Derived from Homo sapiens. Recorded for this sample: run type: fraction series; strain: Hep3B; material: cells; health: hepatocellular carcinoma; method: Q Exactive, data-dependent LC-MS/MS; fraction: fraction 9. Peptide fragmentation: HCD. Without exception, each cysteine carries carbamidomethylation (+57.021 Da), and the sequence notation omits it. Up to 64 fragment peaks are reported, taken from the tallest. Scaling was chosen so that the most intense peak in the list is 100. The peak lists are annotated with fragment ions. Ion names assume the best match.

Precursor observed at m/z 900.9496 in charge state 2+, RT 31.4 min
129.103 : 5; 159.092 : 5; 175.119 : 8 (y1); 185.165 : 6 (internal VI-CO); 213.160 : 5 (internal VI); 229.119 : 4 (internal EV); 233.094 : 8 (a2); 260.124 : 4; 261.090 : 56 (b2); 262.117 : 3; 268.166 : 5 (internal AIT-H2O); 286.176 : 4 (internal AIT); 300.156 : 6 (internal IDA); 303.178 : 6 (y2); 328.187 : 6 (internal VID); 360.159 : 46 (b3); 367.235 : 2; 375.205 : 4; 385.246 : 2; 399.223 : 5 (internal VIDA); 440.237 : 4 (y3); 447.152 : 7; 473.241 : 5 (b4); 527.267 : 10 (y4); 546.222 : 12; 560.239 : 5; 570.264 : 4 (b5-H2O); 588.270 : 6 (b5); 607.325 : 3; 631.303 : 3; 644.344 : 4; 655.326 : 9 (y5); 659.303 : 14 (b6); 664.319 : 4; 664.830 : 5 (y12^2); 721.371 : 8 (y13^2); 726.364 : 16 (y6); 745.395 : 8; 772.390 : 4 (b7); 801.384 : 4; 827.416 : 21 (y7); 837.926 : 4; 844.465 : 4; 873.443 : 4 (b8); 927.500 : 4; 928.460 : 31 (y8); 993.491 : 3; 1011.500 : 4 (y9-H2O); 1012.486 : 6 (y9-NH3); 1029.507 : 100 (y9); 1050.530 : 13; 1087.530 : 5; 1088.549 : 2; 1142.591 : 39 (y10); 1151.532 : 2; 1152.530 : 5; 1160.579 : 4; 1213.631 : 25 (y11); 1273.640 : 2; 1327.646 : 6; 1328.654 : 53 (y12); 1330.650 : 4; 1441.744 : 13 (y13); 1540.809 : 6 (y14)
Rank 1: MEVIDAITTTAQSHQR (firm)
Formula: C74H125N23O27S
Calculated monoisotopic mass: 1799.8836 Da
Error: +0.6 ppm
Cleavages seen: 14 of 15
Order not fixed by the main ion series: M1-E2